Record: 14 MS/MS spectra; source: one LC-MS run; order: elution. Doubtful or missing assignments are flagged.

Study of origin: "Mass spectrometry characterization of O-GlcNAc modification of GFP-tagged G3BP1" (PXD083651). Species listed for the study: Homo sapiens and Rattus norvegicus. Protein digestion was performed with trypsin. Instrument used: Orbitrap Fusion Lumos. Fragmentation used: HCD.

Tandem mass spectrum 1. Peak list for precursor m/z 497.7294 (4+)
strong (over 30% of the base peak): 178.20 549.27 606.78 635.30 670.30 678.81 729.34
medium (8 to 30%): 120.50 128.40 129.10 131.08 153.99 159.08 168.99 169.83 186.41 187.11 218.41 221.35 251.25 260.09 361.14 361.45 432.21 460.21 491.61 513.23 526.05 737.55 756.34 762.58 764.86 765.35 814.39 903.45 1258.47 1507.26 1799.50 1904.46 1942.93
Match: TGSDVATSGN(+0.98)GHIDRENEK [99%]
Calculated mass: 1986.8879 Da
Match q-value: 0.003
Order taken from the database: T1-G2, S3-D4, G11-H12, I13-K19
Assigned peaks: y1-H2O 129.10, a2 131.08, b2 159.08, int(GSD) 260.09, b4 361.14, a5 432.21, b5 460.21, b6-H2O 513.23, y9²⁺ 549.27, y10²⁺ 606.78, y11²⁺ 635.30, y12-NH3²⁺ 670.30, y12²⁺ 678.81, y13²⁺ 729.34, y14-NH3²⁺ 756.34, y14²⁺ 764.86, y15²⁺ 814.39, y7 903.45

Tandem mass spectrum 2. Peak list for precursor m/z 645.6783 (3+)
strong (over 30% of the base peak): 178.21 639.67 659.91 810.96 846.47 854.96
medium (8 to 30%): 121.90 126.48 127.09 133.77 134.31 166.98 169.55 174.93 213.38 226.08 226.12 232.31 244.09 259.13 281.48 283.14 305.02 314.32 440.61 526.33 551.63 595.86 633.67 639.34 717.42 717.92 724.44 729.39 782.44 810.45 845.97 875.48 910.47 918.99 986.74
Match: ENAGEDPGLARQAPKPRK via the M+1 peak [90%]
Calculated mass: 1933.0130 Da
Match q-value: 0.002
Order taken from the database: E1-N2, G4-E5, P7-L9, A10-K18
Assigned peaks: b2-H2O 226.08, b2 244.09, y9²⁺ 526.33, prec-H2O³⁺ 639.34, prec-NH3³⁺ 639.67, y12²⁺ 659.91, y13²⁺ 717.42, y13²⁺ iso1 717.92, y15²⁺ 810.45, y15²⁺ iso1 810.96, y16²⁺ 845.97, y16²⁺ iso1 846.47

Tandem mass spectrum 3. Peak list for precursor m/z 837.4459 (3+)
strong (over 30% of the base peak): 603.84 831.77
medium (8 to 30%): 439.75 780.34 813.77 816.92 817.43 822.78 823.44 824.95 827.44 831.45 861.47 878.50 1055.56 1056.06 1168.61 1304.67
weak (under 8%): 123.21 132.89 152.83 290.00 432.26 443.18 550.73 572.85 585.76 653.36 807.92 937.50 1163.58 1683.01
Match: PASQPRPESKPESQIPPQRPQR [60%]; or another sequence or form [40%]
Assigned peaks: y7²⁺ 439.75, y10²⁺ 603.84, b15-H2O²⁺ 807.92, b15²⁺ 816.92, prec-H2O³⁺ 831.45, prec-NH3³⁺ 831.77, y7-NH3 861.47, y7 878.50, y16²⁺ 937.50, y18-NH3²⁺ 1055.56, b19²⁺ 1056.06, b21²⁺ 1168.61, b12 1304.67

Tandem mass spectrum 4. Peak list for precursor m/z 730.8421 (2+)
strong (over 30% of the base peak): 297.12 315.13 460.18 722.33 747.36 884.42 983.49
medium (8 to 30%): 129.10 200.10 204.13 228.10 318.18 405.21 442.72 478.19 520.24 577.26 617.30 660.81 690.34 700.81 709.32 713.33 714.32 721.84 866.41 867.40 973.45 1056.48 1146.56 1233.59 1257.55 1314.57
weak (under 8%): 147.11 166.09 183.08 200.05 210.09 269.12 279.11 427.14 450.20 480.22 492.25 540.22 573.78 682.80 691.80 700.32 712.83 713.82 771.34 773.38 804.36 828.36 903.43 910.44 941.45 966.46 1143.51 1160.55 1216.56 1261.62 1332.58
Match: PASSFSHSTPSGNGK [60%]; or another sequence or form [40%]
Assigned peaks: y1-H2O 129.10, y1 147.11, y2 204.13, y3 318.18, y9²⁺ 442.72, b6 577.26, b7 714.32, prec-H2O²⁺ 721.84, prec-NH3²⁺ 722.33, y8 747.36, y9-H2O 866.41, y9-NH3 867.40, y9 884.42, b12 1143.51, b13 1257.55, b14 1314.57

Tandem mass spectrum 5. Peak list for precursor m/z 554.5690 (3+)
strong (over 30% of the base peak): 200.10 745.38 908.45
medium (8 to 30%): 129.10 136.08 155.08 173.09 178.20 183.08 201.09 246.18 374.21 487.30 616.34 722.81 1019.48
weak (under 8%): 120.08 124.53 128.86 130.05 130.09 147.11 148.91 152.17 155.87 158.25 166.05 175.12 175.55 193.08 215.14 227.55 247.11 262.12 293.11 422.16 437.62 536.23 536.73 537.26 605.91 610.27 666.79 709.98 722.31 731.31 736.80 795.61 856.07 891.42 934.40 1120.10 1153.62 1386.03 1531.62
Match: EAENFHEDDDVDVK [90%]
Calculated mass: 1660.6853 Da
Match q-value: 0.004
Order taken from the database: E1-A2, N4-F5, E7-D12
Assigned peaks: imm(F) 120.08, y1-H2O 129.10, y1-NH3 130.09, y1 147.11, a2 173.09, b2-H2O 183.08, b2 201.09, y2 246.18, y9²⁺ 536.23, y9²⁺ iso1 536.73, y11²⁺ 666.79, y12-H2O²⁺ 722.31, y12-H2O²⁺ iso1 722.81, y12²⁺ 731.31, y8 934.40

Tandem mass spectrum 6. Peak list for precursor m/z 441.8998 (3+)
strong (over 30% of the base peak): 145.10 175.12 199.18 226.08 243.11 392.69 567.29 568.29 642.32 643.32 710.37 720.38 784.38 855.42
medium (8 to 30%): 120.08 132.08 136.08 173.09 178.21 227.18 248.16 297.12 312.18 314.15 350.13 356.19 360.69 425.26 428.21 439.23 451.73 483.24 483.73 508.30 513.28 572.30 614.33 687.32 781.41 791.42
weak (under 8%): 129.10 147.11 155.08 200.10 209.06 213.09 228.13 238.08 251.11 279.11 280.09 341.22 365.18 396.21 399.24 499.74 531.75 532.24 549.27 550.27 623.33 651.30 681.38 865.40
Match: LLNQAPDM(+15.99)LHR [99%]
Calculated mass: 1322.6765 Da
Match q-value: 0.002
Peptide ends: one end was not made by the enzyme
Order taken from the database: none
Assigned peaks: y1 175.12, a2 199.18, b2 227.18, y2 312.18, int(NQA) 314.15, b3 341.22, int(LNQ) 356.19, y6-CH4SO²⁺ 360.69, y6²⁺ 392.69, y7-CH4SO²⁺ 396.21, y3 425.26, y7²⁺ 428.21, y8-H2O²⁺ 483.24, y8-NH3²⁺ 483.73, y4 572.30, y5-CH4SO 623.33, y5 687.32, y6-CH4SO 720.38, y6 784.38, y7-CH4SO 791.42, y7 855.42

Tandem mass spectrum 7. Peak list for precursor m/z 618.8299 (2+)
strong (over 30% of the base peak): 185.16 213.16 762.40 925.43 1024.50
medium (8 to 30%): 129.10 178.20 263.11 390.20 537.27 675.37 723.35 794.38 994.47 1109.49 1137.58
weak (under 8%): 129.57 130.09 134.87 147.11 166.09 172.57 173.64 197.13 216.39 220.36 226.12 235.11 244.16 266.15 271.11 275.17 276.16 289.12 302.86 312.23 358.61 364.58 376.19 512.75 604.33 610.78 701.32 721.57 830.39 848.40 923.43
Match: VIVM(+31.99)SATLDAGK [90%]
Calculated mass: 1235.6431 Da
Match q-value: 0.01
Order taken from the database: T7-L8, A10-G11
Assigned peaks: y1-H2O 129.10, y1-NH3 130.09, y1 147.11, a2 185.16, b2 213.16, int(VM(+31.99)-CO) 235.11, int(VM(+31.99)) 263.11, y3 275.17, b3 312.23, int(IVM(+31.99)) 376.19, y4 390.20, y10²⁺ 512.75, y6 604.33, y7 675.37, y8 762.40, y9 925.43, y10 1024.50, y11 1137.58

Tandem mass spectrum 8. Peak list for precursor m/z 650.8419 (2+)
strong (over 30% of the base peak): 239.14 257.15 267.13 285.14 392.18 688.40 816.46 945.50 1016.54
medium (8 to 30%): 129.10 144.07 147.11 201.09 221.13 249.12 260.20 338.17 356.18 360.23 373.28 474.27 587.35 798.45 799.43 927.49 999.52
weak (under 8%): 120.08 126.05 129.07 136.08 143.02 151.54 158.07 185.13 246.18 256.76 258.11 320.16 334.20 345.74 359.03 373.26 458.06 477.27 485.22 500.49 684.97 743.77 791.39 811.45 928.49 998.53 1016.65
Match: (+42.01)-ELAEQTLNNVK [60%]; or another sequence or form [40%]
Assigned peaks: y1-H2O 129.10, a1 144.07, y1 147.11, int(LA) 185.13, int(AE) 201.09, y2 246.18, a2 257.15, int(EQ) 258.11, b2-H2O 267.13, b2 285.14, b3-H2O 338.17, b3 356.18, y3 360.23, y4 474.27, b4 485.22, y5 587.35, y6 688.40, y7-H2O 798.45, y7-NH3 799.43, y7 816.46, y8-H2O 927.49, y8 945.50, y9-H2O 998.53, y9-NH3 999.52, y9 1016.54

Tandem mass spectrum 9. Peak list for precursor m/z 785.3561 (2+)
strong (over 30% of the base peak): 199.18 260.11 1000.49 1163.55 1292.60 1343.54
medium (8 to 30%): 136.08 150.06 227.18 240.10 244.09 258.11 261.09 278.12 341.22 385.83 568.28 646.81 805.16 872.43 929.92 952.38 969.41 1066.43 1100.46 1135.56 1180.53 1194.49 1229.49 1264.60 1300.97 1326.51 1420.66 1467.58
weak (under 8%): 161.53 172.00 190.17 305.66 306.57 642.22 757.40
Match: ILNEMRDQYEQM [99%]
Calculated mass: 1568.6963 Da
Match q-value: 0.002
Peptide ends: one end was not made by the enzyme
Order taken from the database: none
Assigned peaks: imm(Y) 136.08, y1 150.06, a2 199.18, b2 227.18, int(EQ-H2O) 240.10, int(NE) 244.09, int(EQ) 258.11, y2-H2O 260.11, y2-NH3 261.09, y2 278.12, b3 341.22, b10²⁺ 646.81, b6 757.40, b7 872.43, y7-NH3 952.38, y7 969.41, b8 1000.49, y8 1100.46, a9 1135.56, b9 1163.55, y9 1229.49, a10 1264.60, b10 1292.60, y10-NH3 1326.51, y10 1343.54, b11 1420.66

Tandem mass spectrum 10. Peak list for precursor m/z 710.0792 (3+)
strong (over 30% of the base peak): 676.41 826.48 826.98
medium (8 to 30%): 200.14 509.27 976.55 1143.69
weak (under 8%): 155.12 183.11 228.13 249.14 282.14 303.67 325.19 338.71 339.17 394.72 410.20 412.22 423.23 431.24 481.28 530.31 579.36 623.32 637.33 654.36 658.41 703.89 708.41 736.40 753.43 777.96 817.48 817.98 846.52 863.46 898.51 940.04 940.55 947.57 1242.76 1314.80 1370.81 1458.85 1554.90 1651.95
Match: no confident match

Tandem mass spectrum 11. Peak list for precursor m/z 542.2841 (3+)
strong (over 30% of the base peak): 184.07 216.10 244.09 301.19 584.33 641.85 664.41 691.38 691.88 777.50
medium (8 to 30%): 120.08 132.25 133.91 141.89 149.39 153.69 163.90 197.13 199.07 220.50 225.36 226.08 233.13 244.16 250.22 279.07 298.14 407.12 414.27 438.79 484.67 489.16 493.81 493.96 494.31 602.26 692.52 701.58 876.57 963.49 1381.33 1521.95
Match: NEVDM(+31.99)QVLHLLGPK [90%]
Calculated mass: 1623.8290 Da
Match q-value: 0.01
Order taken from the database: N1-E2, M5-Q6, H9-L10, P13-K14
Assigned peaks: a2 216.10, b2-H2O 226.08, b2 244.09, y2 244.16, int(DM(+31.99)) 279.07, y3 301.19, int(DM(+31.99)Q) 407.12, y4 414.27, y8²⁺ 438.79, y9-NH3²⁺ 494.31, y10²⁺ 584.33, y11²⁺ 641.85, y6 664.41, y12²⁺ 691.38, y12²⁺ iso1 691.88, y7 777.50, y8 876.57

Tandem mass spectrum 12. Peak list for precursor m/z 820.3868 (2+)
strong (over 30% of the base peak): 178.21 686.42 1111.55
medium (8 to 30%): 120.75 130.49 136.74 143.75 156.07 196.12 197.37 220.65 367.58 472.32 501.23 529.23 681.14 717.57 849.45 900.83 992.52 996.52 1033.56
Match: GEDNIDFM(+31.99)PTILSR [40%]; or another sequence or form [60%]
Assigned peaks: a5 501.23, b5 529.23, y6 686.42, y7 849.45, y8 996.52, y9 1111.55

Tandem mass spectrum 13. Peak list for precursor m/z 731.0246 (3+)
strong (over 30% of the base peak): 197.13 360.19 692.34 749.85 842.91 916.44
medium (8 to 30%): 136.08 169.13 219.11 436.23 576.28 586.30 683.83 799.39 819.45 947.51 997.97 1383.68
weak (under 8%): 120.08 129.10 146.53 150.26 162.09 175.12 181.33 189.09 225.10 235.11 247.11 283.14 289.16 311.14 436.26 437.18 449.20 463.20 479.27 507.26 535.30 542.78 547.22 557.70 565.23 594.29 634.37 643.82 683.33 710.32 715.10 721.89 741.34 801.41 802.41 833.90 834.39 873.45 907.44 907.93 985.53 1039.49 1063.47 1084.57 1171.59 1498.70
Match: (+26.02)-LGYFSVDPDSHQGQVVFNR [80%]; or another sequence or form [20%]
Assigned peaks: imm(F) 120.08, imm(Y) 136.08, a2 169.13, y1 175.12, b2 197.13, int(SH) 225.10, int(FS) 235.11, int(YF-CO) 283.14, y2 289.16, int(YF) 311.14, b3 360.19, y3 436.23, int(PDSH) 437.18, int(FSVD) 449.20, a4 479.27, b4 507.26, y4 535.30, y9²⁺ 542.78, int(PDSHQ) 565.23, b5-H2O 576.28, y10²⁺ 586.30, b5 594.29, y5 634.37, y11²⁺ 643.82, y12-H2O²⁺ 683.33, y12-NH3²⁺ 683.83, y12²⁺ 692.34, y13-NH3²⁺ 741.34, y13²⁺ 749.85, y14²⁺ 799.39, y7 819.45, y15-H2O²⁺ 833.90, y15-NH3²⁺ 834.39, y15²⁺ 842.91, y16-H2O²⁺ 907.44, y16-NH3²⁺ 907.93, y16²⁺ 916.44, y8 947.51, y17²⁺ 997.97, y9 1084.57, y10 1171.59, y12 1383.68, y13 1498.70

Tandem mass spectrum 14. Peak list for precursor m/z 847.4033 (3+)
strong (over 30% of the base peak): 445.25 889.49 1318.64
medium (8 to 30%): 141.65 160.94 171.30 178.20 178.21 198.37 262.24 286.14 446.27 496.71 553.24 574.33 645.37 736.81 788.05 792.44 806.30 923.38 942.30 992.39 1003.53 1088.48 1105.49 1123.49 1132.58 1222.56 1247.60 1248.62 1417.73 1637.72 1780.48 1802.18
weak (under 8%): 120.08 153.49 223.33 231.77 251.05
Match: VSN(+0.98)SGGSM(+15.99)SVSLVADENPFAQSALR [75%]; or another sequence or form [25%]
Assigned peaks: imm(F) 120.08, int(VAD) 286.14, y8²⁺ 445.25, y4 446.27, y5 574.33, y6 645.37, y7 792.44, b9-H2O 806.30, y8 889.49, b10 923.38, b11-H2O 992.39, y9 1003.53, b12-H2O 1105.49, b12 1123.49, y10 1132.58, b13 1222.56, y11 1247.60, y12 1318.64